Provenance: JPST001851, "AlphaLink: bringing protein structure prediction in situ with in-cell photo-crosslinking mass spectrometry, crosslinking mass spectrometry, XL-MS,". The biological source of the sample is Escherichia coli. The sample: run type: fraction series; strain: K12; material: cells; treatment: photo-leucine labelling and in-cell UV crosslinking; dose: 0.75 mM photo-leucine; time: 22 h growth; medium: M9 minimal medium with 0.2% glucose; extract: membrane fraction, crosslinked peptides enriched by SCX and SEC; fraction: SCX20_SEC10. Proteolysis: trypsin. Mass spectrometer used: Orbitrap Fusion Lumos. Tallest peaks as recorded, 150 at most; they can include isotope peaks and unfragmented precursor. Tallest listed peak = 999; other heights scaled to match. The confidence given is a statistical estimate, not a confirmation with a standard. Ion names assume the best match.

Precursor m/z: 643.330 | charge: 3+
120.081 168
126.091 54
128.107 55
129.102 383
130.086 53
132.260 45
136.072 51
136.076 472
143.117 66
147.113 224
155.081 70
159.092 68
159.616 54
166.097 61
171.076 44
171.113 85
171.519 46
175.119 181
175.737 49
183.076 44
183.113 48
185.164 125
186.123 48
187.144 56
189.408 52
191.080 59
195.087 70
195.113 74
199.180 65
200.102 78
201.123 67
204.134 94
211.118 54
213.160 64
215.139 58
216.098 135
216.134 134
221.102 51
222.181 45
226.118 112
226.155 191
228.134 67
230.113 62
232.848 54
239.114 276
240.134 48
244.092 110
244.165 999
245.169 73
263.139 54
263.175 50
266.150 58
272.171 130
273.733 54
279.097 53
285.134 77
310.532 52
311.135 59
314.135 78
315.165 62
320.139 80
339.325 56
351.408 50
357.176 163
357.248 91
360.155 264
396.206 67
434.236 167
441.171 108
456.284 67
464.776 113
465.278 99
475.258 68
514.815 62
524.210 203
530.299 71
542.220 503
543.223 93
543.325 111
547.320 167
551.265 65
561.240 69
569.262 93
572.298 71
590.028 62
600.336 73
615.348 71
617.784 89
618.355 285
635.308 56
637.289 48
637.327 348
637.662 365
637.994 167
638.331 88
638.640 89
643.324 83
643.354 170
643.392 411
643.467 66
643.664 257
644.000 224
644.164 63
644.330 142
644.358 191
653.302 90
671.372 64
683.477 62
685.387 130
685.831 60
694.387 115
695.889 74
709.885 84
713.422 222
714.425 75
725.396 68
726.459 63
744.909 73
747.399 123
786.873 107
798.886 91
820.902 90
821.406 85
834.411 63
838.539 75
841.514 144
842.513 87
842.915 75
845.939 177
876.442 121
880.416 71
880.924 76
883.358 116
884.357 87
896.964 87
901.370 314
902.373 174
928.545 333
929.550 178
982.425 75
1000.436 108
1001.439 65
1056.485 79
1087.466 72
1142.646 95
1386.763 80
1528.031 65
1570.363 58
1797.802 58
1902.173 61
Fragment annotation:
Imm-F 120.081
y1-H2O 129.102
y1-NH3 130.086
y1 147.113
a2 211.118
b2-H2O 221.102
y2-H2O 226.155
b2 239.114
y2 244.165
y2 M+1 245.169
b6-H2O(2+) 311.135
int(DTP) 314.135
b6(2+) 320.139
int(LNE) 357.176
y3 357.248
int(PFD) 360.155
b4 441.171
y8(2+) 464.776
y8(2+) M+1 465.278
b5-H2O 524.210
b5 542.220
b5 M+1 543.223
y5 600.336
precursor-H2O(3+) 637.327
precursor-H2O(3+) M+1 637.662
precursor-H2O(3+) M+2 637.994
precursor-H2O(3+) M+3 638.331
y6 713.422
y6 M+1 714.425
y7 841.514
y7 M+1 842.513
b15(2+) 842.915
b8-H2O 883.358
b8-H2O M+1 884.357
b8 901.370
b8 M+1 902.373
y8 928.545
y8 M+1 929.550
b9-H2O 982.425
b9 1000.436
b9 M+1 1001.439
b10 1087.466
y10 1142.646
y12 1386.763
Sequence: HTSDTPFDVSKLNELPK
Reliability: secure, 99%
Modifications: none; Cleavages seen: 13 of 16; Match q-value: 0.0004; Organism: Escherichia coli; Observed mass: 1926.968 Da; Order not shown by the fragments: H1-T2, S3-D4, N13-E14